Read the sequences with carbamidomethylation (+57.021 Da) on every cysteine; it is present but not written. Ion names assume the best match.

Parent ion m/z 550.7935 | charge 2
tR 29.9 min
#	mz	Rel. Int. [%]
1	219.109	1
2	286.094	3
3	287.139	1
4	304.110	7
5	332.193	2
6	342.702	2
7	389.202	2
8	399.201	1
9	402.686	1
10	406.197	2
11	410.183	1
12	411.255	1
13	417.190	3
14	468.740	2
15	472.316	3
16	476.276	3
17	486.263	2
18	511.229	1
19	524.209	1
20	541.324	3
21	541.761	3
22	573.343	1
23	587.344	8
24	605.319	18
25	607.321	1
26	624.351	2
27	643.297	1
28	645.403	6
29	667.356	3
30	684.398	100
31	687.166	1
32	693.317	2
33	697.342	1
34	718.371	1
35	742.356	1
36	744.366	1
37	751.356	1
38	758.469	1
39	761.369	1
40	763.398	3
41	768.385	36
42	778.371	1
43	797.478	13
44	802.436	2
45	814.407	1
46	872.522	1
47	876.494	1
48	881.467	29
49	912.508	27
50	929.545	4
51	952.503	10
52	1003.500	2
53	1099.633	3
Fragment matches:
* 472.316 = y4
* 587.344 = y5
* 684.398 = y6
* 342.702 = y6++
* 797.478 = y7
* 912.508 = y8
* 304.110 = b3
* 417.190 = b4
* 742.356 = b7
* 667.356 = y6-NH3
Best candidate: STDLPDLIAR
Probability: 99%
Mass error: -13.5 ppm

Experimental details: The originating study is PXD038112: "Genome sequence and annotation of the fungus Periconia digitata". The biological source of the sample is Periconia digitata. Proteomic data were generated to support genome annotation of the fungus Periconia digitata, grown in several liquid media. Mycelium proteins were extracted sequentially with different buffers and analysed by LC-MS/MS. Conditions of this sample: strain: Y3 (CNCM I-4278); material: mycelium. The protein sample was treated with trypsin for digestion. Instrument of acquisition: timsTOF Pro.